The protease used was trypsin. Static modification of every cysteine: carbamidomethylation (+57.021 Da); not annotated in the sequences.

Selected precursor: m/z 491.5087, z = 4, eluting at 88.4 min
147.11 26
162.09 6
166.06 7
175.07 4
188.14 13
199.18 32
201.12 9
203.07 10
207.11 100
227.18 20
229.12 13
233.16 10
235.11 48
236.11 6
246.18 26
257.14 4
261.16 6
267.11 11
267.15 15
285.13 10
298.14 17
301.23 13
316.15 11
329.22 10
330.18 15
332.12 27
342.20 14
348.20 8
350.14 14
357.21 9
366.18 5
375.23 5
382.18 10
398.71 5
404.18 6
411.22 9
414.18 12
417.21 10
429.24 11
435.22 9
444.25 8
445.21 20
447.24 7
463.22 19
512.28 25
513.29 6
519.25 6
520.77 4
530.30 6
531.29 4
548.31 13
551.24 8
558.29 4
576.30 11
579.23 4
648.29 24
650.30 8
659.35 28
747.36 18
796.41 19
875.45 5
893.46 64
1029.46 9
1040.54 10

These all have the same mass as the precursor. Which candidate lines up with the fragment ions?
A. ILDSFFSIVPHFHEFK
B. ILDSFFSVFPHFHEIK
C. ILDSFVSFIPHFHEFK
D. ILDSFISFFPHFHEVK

Answer: D
Count the b and y ions that match: 7 for A, 5 for B, 5 for C and 16 for D.

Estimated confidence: near certain
Labelled peaks:
y1 147.11
y2 246.18
y3 375.23
y4 512.28
y5 659.35
y5++ 330.18
y6 796.41
y6++ 398.71
y7 893.46
y7++ 447.24
y8 1040.54
y8++ 520.77
b2 227.18
b3 342.20
b4 429.24
b5 576.30
y3-H2O 357.21
y7-H2O 875.45
b4-H2O 411.22
b5-H2O 558.29
a2 199.18
a5 548.31
internal LDS-H2O 298.14
internal LDS 316.15
internal DSF-H2O 332.12
internal SFI 348.20
internal DSF 350.14
internal HEV 366.18
internal FHE 414.18
internal SFIS 435.22
internal LDSF 463.22
internal PHFH 519.25
internal HFHE 551.24
internal PHFHE 648.29
internal PHFHEV 747.36